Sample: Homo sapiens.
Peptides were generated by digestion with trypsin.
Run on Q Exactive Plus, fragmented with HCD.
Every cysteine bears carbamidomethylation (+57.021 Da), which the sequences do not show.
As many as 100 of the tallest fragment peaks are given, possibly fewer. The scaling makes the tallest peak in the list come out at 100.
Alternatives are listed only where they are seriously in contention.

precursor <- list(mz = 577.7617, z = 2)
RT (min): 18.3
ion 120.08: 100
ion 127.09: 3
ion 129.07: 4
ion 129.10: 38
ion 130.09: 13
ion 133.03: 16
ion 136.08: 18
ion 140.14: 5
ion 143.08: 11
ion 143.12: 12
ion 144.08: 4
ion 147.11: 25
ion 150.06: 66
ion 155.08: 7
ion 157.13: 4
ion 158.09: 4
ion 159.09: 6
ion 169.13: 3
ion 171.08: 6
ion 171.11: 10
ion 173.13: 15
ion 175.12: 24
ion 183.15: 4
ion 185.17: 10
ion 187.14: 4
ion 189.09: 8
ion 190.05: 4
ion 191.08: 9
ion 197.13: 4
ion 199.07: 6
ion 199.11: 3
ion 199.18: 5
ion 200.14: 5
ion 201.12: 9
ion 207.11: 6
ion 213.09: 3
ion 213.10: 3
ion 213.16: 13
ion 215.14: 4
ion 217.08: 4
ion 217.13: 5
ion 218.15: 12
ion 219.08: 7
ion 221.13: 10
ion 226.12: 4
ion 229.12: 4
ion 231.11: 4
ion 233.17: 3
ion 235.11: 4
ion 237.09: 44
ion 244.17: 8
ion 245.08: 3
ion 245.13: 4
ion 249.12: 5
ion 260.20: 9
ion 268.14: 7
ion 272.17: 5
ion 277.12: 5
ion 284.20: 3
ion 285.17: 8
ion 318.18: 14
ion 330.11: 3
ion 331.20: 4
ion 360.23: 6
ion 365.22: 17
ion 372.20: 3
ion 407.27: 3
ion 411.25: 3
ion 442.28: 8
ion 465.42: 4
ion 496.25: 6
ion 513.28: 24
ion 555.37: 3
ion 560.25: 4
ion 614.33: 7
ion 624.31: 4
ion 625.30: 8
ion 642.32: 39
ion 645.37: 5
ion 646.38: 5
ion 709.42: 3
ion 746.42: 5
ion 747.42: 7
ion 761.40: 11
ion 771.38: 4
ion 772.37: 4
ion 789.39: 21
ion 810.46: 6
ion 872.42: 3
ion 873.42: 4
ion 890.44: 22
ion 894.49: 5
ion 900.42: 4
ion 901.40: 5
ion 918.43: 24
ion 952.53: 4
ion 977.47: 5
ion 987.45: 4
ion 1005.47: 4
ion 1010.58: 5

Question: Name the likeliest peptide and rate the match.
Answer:
- QRIDEFESM (prob. 0.99)

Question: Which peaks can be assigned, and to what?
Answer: 120.08: immonium F, 150.06: y1, 219.08: y2-H2O, 237.09: y2, 268.14: b2-NH3, 285.17: b2, 496.25: b4-NH3, 513.28: b4, 614.33: a5, 624.31: b5-H2O, 625.30: b5-NH3, 642.32: b5, 761.40: a6, 771.38: b6-H2O, 772.37: b6-NH3, 789.39: b6, 890.44: a7, 900.42: b7-H2O, 901.40: b7-NH3, 918.43: b7, 977.47: a8, 987.45: b8-H2O, 1005.47: b8

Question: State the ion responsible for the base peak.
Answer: The ion immonium F accounts for m/z 120.08: the immonium ion of phenylalanine.

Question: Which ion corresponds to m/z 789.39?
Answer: m/z 789.39 is due to b6, that is, the first 6 residues (QRIDEF), charge 1+.